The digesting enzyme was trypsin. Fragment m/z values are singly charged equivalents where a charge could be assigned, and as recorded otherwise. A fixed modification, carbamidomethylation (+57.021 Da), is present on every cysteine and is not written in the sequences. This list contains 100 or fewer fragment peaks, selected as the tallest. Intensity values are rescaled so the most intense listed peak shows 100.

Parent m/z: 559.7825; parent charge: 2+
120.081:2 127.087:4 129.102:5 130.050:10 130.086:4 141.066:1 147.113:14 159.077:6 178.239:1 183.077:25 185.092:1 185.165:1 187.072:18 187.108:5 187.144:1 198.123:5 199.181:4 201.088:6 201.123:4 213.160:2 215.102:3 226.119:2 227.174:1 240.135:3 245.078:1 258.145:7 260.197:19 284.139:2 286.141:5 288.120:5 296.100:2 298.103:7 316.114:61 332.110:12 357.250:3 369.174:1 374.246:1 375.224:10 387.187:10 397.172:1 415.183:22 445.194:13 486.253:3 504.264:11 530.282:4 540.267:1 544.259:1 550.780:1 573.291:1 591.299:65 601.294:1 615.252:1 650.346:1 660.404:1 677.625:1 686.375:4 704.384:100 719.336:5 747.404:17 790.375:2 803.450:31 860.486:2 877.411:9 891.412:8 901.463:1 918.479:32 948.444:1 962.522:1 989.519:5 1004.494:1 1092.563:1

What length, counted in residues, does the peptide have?
The peptide has 10 residues.

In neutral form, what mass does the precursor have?
In daltons, 1117.550, from (m/z − 1.00728) × 2.

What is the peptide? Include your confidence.
[+42.0106]-SADVLSEDLK (confident)

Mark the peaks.
  704.384 y6
  591.299 y5
  316.114 b3
  918.479 y8
  803.450 y7
  183.077 b2-H2O
  415.183 b4
  260.197 y2
  187.072 internal AD
  147.113 y1
  445.194 internal LSED
  332.110 internal SED
  504.264 y4
  387.187 a4
  375.224 y3
  130.050 b1
  298.103 b3-H2O
  201.088 b2
  159.077 internal AD-CO
  989.519 y9
  187.108 internal DV-CO
  288.120 a3
  286.141 internal ADV
  129.102 y1-H2O
  130.086 y1-NH3
  686.375 y6-H2O
  201.123 internal LS
  215.102 internal DV
  486.253 y4-H2O
  213.160 internal VL
  245.078 internal ED
  573.291 y5-H2O
  397.172 b4-H2O
  185.165 internal VL-CO
  550.780 precursor-H2O²⁺

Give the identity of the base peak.
m/z 704.384 represents y6, namely the last 6 residues (LSEDLK), charge 1+.

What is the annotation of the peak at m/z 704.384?
The signal at m/z 704.384 corresponds to y6, namely the last 6 residues (LSEDLK), charge 1+.

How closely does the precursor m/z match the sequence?
Expected m/z 559.7824; deviation +0.1 ppm.